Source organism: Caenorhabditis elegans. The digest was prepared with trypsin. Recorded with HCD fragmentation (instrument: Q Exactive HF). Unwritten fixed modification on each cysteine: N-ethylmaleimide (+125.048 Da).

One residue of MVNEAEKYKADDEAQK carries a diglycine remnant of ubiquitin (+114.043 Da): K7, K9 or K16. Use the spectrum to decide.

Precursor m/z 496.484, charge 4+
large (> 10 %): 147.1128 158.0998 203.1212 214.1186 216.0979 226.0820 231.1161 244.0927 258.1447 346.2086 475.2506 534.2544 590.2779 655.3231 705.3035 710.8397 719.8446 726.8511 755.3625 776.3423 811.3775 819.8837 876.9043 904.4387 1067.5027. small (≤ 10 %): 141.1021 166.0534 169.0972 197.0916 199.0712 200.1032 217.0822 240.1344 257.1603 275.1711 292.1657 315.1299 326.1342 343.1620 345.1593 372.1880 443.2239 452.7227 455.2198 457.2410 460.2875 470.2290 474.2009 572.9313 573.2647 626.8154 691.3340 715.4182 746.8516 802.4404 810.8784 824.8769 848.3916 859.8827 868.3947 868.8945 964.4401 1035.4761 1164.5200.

site: K7 | peptide: MVNEAEK[GG]YKADDEAQK. The ion evidence from y9 2+ at 534.2544, y8 at 904.4387 and y9 at 1067.5027 matches a modified K7 and not a modification on K9. y1 at 147.1128, y3 at 346.2086 and y7 at 776.3423 can be explained by K7 but not by K16.

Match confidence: secure, 99%
Peak identities: 203.1212 [a2], 755.3625 [y12 2+], 244.0927 [NE internal], 776.3423 [y7], 819.8837 [y13 2+], 346.2086 [y3], 147.1128 [y1], 655.3231 [y10 2+], 216.0979 [NE-CO internal], 876.9043 [y14 2+], 231.1161 [b2], 719.8446 [y11 2+], 534.2544 [y9 2+], 475.2506 [y4], 258.1447 [y2-NH3], 214.1186 [VN internal], 590.2779 [y5], 705.3035 [y6], 1067.5027 [y9], 226.0820 [NE-H2O internal], 710.8397 [y11-H2O 2+], 811.3775 [y13-NH3 2+], 904.4387 [y8], 345.1593 [b3], 452.7227 [y8 2+], 315.1299 [NEA internal], 474.2009 [b4], 275.1711 [y2], 810.8784 [y13-H2O 2+], 457.2410 [y4-H2O], 868.8945 [y14-NH3 2+ isotope], 257.1603 [y2-H2O], 292.1657 [YK internal], 868.3947 [y14-NH3 2+], 200.1032 [AQ internal], 343.1620 [VNE internal], 372.1880 [EK[GG] internal], 443.2239 [AEK[GG] internal], 746.8516 [y12-NH3 2+]